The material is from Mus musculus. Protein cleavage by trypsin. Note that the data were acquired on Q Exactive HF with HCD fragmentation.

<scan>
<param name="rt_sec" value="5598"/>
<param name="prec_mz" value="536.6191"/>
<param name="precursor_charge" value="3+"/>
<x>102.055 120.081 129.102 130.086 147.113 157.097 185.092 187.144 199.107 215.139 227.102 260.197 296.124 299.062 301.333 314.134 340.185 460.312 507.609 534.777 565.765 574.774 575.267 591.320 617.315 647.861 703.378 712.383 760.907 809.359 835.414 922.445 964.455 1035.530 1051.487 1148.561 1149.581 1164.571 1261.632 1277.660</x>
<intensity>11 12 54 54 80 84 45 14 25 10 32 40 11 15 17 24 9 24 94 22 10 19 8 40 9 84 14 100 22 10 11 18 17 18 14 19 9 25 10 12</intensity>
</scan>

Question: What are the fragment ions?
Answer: 102.055 imm. E, 129.102 y1-H2O, 130.086 y1-NH3, 147.113 y1, 157.097 a2, 185.092 b2, 187.144 y3(2+), 199.107 internal-PE-CO, 227.102 internal-PE, 260.197 y2, 296.124 b3-H2O, 314.134 b3, 340.185 internal-PEL, 460.312 y4, 507.609 y13(3+), 534.777 y9(2+), 565.765 b10-H2O(2+), 574.774 b10(2+), 591.320 y10(2+), 647.861 y11(2+), 703.378 y12-H2O(2+), 712.383 y12(2+), 760.907 y13(2+)

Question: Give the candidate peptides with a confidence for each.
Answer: SPELLARYCDSLLK
Confidence: 99%
Other candidates: none close